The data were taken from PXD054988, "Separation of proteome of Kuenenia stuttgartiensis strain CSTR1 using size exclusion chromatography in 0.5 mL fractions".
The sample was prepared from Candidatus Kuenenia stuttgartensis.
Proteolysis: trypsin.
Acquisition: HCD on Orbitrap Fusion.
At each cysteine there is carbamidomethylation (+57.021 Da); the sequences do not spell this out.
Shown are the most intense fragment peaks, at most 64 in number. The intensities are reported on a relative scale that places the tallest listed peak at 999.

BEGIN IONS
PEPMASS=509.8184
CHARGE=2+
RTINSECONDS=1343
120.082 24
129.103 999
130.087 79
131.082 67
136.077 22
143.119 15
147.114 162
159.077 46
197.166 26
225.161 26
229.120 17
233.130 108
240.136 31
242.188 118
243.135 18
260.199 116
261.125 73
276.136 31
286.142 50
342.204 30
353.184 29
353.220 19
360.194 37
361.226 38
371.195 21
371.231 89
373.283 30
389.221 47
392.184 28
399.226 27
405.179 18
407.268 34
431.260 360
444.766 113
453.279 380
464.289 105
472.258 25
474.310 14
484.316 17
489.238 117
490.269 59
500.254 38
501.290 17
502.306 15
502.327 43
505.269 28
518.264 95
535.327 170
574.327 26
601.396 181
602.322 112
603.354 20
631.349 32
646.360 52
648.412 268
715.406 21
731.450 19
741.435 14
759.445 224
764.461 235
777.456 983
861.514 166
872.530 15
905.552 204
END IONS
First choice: IKELAGFIK, confident
PTMs: none; Intensity explained: 65%; Bond coverage: 8 of 8; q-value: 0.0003; Precursor neutral mass: 1017.622 Da; Order not shown by the fragments: none
Interpreted peaks: 120.082 [imm(F)], 129.103 [y1-H2O], 130.087 [y1-NH3], 147.114 [y1], 225.161 [b2-NH3], 242.188 [b2], 243.135 [int EL], 260.199 [y2], 276.136 [int AGF], 353.220 [b3-H2O], 371.195 [int ELAG], 371.231 [b3], 389.221 [int LAGF], 407.268 [y3], 444.766 [y8-NH3 2+], 453.279 [y8 2+], 464.289 [y4], 484.316 [b4], 535.327 [y5], 648.412 [y6], 731.450 [a7], 741.435 [b7-H2O], 759.445 [b7], 777.456 [y7], 872.530 [b8], 905.552 [y8]